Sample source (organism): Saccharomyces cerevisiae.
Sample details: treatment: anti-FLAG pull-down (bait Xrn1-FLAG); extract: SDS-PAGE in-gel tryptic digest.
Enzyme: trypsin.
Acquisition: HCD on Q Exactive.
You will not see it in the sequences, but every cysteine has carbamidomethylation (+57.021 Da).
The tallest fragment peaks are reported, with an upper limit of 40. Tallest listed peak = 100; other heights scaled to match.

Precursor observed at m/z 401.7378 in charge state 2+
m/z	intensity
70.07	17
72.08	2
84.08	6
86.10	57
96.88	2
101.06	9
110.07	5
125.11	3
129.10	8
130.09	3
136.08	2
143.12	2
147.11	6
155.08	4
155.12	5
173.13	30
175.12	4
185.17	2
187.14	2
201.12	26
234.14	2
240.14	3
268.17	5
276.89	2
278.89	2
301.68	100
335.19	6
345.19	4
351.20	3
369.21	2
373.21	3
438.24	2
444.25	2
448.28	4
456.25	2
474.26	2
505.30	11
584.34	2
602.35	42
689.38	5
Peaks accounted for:
Imm-P: 70.07
Imm-K-NH3: 84.08
Imm-L/I: 86.10
y1-H2O: 129.10
y1-NH3: 130.09
y1: 147.11
internal PG: 155.08
a2: 173.13
b2: 201.12
y2: 234.14
internal PGI: 268.17
y6++: 301.68
y3: 335.19
y7++: 345.19
internal PGIT: 369.21
y4: 448.28
internal PGITS: 456.25
y5: 505.30
y6-H2O: 584.34
y6: 602.35
y7: 689.38
Plausible peptides:
1. LSPGITSK - 99%
Modified residues: none
Precursor error: +1.8 ppm
Measured neutral mass: 801.461 Da